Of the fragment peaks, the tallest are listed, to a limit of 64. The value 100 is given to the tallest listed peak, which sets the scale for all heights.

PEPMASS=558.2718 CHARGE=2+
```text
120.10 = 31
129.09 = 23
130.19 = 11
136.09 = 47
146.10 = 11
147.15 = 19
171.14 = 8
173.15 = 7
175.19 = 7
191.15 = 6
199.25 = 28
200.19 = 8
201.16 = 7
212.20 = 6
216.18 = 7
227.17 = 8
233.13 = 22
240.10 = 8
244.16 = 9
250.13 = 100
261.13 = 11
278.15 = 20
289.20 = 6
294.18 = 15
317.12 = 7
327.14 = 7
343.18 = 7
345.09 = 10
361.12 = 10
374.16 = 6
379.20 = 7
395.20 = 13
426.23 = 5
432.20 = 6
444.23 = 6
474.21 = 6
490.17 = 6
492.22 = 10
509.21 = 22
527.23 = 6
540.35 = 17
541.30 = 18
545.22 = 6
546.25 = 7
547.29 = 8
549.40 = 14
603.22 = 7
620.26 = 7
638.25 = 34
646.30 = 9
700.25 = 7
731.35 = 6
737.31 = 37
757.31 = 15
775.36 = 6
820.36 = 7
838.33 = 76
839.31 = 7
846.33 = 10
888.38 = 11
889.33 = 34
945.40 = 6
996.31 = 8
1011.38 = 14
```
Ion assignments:
y1	147.15
y2	294.18
y3	395.20
y4	509.21
y5	638.25
y6	737.31
y7	838.33
b2	278.15
b3	379.20
y1-18	129.09
y5-18	620.26
y7-18	820.36
b2-17	261.13
b3-18	361.12
a2	250.13
y4-17 or y8-18(2+)	492.22
precursor-18(2+)	549.40
F immonium	120.10
Y immonium	136.09
y7 M+1	839.31
Leading candidate: NYTVENTFK 99%
Chemical formula: C50H74N12O17
Precursor error: -0.4 ppm
Explained intensity: 55%
Cleavages seen: 7 of 8
Source protein: Uncharacterized protein (SPN3US_0165, G5DEQ8)
Position in protein: 56-64
Neutral mass: 1114.529 Da

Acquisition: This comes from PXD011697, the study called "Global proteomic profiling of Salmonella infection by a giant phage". Biological source: Salmonella phage SPN3US. The sample: material: cells; medium: M9CA medium with glucose. Protein digestion was performed with trypsin. Run on Orbitrap Fusion Lumos. Expect fragment mass errors of up to 0.5 m/z.